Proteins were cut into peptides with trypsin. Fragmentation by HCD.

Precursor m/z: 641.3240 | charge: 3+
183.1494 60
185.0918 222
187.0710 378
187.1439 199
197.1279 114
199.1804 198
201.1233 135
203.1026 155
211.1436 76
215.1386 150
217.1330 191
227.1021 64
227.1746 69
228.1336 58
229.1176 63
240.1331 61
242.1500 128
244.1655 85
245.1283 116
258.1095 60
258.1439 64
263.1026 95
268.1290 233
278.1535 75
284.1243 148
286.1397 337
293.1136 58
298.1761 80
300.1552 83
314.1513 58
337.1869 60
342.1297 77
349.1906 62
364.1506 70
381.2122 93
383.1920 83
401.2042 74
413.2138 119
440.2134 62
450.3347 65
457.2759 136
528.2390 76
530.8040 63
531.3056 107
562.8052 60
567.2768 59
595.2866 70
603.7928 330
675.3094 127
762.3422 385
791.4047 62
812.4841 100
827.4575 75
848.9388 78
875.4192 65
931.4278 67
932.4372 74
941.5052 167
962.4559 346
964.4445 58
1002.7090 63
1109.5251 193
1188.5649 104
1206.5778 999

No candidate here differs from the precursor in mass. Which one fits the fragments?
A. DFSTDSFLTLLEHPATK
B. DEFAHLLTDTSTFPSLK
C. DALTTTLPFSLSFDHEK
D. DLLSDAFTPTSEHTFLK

DALTTTLPFSLSFDHEK, candidate C. A count of matched b and y ions gives 1 for A, 0 for B, 12 for C and 1 for D.

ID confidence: 0.99
What each peak is:
- 183.1494: int(LP-CO)
- 185.0918: int(TT-H2O)
- 187.0710: b2
- 187.1439: int(LT-CO)
- 197.1279: int(LT-H2O)
- 201.1233: int(SL)
- 203.1026: int(TT)
- 211.1436: int(LP)
- 215.1386: int(LT)
- 217.1330: int(PF-CO)
- 245.1283: int(PF)
- 258.1439: y2-H2O
- 263.1026: int(FD)
- 300.1552: b3
- 383.1920: b4-H2O
- 401.2042: b4
- 413.2138: y3
- 528.2390: y4
- 603.7928: y10(2+)
- 675.3094: y5
- 762.3422: y6
- 875.4192: y7
- 962.4559: y8
- 1109.5251: y9
- 1188.5649: y10-H2O
- 1206.5778: y10